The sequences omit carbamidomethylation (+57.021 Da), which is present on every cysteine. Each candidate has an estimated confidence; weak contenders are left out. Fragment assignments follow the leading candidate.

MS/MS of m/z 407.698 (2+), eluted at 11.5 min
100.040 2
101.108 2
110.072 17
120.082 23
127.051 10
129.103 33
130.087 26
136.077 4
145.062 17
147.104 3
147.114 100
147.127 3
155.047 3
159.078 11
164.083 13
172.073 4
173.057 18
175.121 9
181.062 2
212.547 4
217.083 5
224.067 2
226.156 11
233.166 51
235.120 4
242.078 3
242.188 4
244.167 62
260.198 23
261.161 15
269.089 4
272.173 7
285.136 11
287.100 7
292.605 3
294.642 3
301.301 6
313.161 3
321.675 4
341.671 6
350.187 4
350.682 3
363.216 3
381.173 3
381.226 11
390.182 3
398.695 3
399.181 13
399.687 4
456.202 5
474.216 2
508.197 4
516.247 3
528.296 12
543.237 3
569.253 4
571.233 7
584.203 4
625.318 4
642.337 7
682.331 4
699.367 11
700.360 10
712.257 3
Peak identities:
y1 147.114
y2 244.167
y3 381.226
y4 528.296
y5 642.337
y5++ 321.675
y6 699.367
y6++ 350.187
b2 173.057
b3 287.100
b5 571.233
y1-H2O 129.103
y1-NH3 130.087
y2-H2O 226.156
y3-H2O 363.216
y5-NH3 625.318
y5-NH3++ 313.161
y6-NH3 682.331
y6-NH3++ 341.671
b2-H2O 155.047
b3-H2O 269.089
a2 145.062
a5 543.237
parent-H2O++ 398.695
parent-NH3++ 399.181
internal GN 172.073
internal HP 235.120
internal FH 285.136
internal GNFH 456.202
Imm-K 101.108
Imm-H 110.072
Imm-F 120.082
ID: N(deam)GNFHPK
Confidence in the match: 0.99
Modifications: deamidation on N1 | Theoretical neutral mass: 813.3770 Da | Matched intensity: 66% | Bonds covered: 6 of 6 | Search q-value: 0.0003 | Source protein: Insulin-like growth factor-binding protein 4 (IGFBP4, P22692) | Location: 207-213 | Measured neutral mass: 813.381 Da

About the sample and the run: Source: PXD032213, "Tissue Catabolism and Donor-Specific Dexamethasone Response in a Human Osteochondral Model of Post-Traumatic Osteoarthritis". The sample was prepared from Homo sapiens. Sample details: material: explant culture medium; clinical group: normal (Collins grade 0-1); treatment: mechanical injury + TNF-alpha/IL-6/sIL-6R; dose: 60% strain impact; 25 ng/mL TNF-alpha + 50 ng/mL IL-6 + 250 ng/mL sIL-6R; time: pooled medium days 3-21; medium: low-glucose phenol red-free DMEM. Digestion enzyme: trypsin. Mass spectrometer Q Exactive HF-X, fragmentation HCD.